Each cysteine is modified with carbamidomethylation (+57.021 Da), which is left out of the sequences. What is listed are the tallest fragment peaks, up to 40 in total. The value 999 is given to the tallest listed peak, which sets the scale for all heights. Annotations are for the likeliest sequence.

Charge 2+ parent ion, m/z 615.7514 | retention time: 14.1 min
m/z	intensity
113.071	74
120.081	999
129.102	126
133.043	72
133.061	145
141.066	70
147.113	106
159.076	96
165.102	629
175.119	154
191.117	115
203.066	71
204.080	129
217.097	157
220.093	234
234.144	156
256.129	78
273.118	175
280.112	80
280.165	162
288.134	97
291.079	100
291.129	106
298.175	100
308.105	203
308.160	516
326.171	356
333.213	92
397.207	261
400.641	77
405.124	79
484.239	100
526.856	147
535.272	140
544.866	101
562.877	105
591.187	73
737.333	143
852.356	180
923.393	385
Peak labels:
120.081  Imm-F
129.102  y1-H2O
133.043  Imm-C(cam)
147.113  y1
234.144  y2
280.112  a2
308.105  b2
333.213  y3
405.124  internal-DSDS
535.272  y5
737.333  y7
852.356  y8
923.393  y9
Putative peptide: FCADSDSDVSK
Estimated probability: 0.99
Bond coverage: 7 of 10 | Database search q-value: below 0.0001 | Neutral mass: 1229.488 Da

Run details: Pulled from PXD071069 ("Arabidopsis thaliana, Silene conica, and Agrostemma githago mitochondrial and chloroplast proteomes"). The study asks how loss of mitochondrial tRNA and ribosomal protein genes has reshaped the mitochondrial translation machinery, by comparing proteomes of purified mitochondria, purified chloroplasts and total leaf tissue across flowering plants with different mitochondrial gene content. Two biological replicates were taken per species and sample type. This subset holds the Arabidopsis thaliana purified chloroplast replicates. Sample details: organism: Arabidopsis thaliana; strain: Col-0; material: purified chloroplasts from rosette leaves; time: about 9 weeks after sowing; medium: potting mix, short day (10 h light); extract: PreOmics iST lysis, S-trap tryptic digest. Digestion was done with trypsin. Spectra were acquired by HCD fragmentation; the instrument was Q Exactive HF.